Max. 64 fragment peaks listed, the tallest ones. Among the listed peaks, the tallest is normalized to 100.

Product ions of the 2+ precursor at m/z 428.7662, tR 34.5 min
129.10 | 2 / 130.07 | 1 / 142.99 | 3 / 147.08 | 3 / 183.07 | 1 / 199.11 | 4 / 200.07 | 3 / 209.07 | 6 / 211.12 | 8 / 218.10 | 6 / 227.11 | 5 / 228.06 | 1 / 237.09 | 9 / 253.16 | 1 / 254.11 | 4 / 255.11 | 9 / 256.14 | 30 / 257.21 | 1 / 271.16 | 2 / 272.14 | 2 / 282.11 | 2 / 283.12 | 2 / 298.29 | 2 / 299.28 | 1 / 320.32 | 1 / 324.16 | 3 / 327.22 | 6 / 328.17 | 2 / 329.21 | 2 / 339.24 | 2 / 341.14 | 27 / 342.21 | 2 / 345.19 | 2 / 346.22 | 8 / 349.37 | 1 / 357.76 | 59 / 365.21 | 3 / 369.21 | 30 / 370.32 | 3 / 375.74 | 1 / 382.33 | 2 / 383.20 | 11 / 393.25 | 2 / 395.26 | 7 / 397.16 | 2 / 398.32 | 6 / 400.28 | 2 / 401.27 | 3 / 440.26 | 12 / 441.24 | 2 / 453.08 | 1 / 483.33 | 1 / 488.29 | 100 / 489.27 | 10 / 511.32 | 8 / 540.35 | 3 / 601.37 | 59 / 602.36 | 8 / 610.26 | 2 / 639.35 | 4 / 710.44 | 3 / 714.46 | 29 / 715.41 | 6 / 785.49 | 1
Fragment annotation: 147.08 is y1, 218.10 is y2, 346.22 is y3, 488.29 is y5, 601.37 is y6, 714.46 is y7, 357.76 is y7 2+, 393.25 is y8 2+, 142.99 is b2, 256.14 is b3, 369.21 is b4, 440.26 is b5, 511.32 is b6, 639.35 is b7, 710.44 is b8, 370.32 is b4 iso1, 441.24 is b5 iso1, 489.27 is y5 iso1, 602.36 is y6 iso1, 715.41 is y7 iso1
Proposed peptide: AALLAAQAK (confident)
Mods: none | Chemical formula: C38H69N11O11 | Mass error: +0.1 ppm | Bonds covered: 8 of 8 | Protein match: Fructose-bisphosphate aldolase (fba, Q602D6) | Residues: 33-41 | Measured neutral mass: 855.518 Da | Order not shown by the fragments: none

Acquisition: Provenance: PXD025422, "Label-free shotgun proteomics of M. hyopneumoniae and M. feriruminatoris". The study's record names Mesomycoplasma hyopneumoniae 232 and Mycoplasma feriruminatoris. Experimental condition: strain: 232; material: cells; medium: Hayflick medium without glucose with 0.5% sodium pyruvate; time: 48 h growth. Protein digestion was performed with trypsin. Which instrument and fragmentation? LTQ Orbitrap Velos and CID. The fragment scans are low resolution (about ±0.5 m/z).